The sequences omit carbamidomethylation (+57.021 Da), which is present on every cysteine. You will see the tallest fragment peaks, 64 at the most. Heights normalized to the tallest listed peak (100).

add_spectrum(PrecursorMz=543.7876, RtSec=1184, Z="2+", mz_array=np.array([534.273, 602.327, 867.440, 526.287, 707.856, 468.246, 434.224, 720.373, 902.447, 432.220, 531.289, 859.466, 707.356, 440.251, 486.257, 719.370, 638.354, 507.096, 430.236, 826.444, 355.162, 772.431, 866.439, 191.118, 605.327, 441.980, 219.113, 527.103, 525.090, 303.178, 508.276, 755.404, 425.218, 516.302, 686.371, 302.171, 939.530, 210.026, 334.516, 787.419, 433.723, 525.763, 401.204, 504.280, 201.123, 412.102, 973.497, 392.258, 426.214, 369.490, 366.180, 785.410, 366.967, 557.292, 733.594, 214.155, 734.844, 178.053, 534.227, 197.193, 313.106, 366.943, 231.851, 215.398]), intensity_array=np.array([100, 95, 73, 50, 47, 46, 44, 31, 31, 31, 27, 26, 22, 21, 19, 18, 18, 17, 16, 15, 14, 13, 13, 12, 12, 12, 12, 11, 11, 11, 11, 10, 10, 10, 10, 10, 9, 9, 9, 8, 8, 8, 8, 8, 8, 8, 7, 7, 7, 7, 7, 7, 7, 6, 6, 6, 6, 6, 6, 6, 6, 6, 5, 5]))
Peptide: IADTPEEAIK, probability 90%
Chemical formula: C47H79N11O18
Precursor error: +0.2 ppm
Intensity explained: 5%
Cleavages seen: 3 of 9
Source protein: Processive diacylglycerol beta-glucosyltransferase (ugtP, Q99V75)
Protein's organism: Staphylococcus aureus
Observed mass: 1085.561 Da
Order not fixed by the main ion series: I1-A2, P5-K10
Assigned peaks: b4 at 401.204, y6 at 686.371, y7 at 787.419, y8 at 902.447

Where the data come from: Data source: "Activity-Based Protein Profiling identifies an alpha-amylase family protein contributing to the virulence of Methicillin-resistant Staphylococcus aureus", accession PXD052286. Organism: Staphylococcus aureus. Sample conditions: strain: USA300 JE2; material: cells; medium: tryptic soy agar with 100 mM MgCl2; time: 24 h growth; extract: streptavidin enrichment of probe-labelled proteins. Protease used: trypsin. Recorded with CID fragmentation (instrument: LTQ Orbitrap).